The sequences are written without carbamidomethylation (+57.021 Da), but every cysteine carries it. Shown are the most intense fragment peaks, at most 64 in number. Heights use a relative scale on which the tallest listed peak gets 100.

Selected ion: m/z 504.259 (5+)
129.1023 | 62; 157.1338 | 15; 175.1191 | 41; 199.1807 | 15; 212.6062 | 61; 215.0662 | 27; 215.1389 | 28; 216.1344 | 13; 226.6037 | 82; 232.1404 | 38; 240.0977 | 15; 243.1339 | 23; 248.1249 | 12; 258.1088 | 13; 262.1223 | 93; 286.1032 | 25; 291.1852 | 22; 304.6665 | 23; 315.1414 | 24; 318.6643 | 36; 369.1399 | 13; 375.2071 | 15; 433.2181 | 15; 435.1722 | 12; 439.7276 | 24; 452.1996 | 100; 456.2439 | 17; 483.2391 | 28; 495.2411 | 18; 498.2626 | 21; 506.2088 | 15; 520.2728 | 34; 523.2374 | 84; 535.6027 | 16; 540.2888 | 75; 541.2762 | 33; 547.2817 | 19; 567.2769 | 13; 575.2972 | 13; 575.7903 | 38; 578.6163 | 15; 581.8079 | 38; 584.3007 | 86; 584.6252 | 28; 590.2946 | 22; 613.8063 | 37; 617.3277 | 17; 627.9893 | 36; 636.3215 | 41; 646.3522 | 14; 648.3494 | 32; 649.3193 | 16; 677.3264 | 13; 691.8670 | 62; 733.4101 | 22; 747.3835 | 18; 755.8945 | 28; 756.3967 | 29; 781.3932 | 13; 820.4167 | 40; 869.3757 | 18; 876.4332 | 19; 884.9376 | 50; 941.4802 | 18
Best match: [+43.0058]-RDHALLEEQSKQQSNEHLRR (0.99)
Modified residues: carbamylation on the N-terminus | Matched intensity: 64% | Protein match: Alpha-actinin-4 (ACTN4, O43707) | Order not fixed by the main ion series: R1-D2, S14-E16, H17-R19
Assigned peaks: 175.1191 y1 | 215.1389 internal-LE-CO | 216.1344 internal-SK | 226.6037 b3(2+) | 240.0977 internal-EQ-H2O | 243.1339 internal-LE | 258.1088 internal-EQ | 262.1223 b4(2+) | 291.1852 y4(2+) | 315.1414 b2 | 318.6643 b5(2+) | 375.2071 b6(2+) | 435.1722 b3-NH3 | 439.7276 b7(2+) | 452.1996 b3 | 456.2439 y7(2+) | 495.2411 b8-H2O(2+) | 506.2088 b4-NH3 | 520.2728 y8(2+) | 523.2374 b4 | 547.2817 y13(3+) | 575.2972 y9-H2O(2+) | 575.7903 y9-NH3(2+) | 584.3007 y9(2+) | 590.2946 y14(3+) | 627.9893 y15(3+) | 636.3215 b5 | 648.3494 y10(2+) | 691.8670 y11(2+) | 747.3835 y12-NH3(2+) | 755.8945 y12(2+) | 756.3967 y12(2+) 13C | 820.4167 y13(2+) | 876.4332 y14-NH3(2+) | 884.9376 y14(2+) | 941.4802 y15(2+)

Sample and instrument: Sample origin: Homo sapiens. Recorded for this sample: clinical group: histologically normal; time: adult; material: natural killer cells; extract: basic reversed-phase peptide fractionation; method: basic reversed-phase fractionation, LTQ Orbitrap Elite; fraction: 16. The enzyme used for digestion was trypsin. The technique used to fragment the peptides was HCD.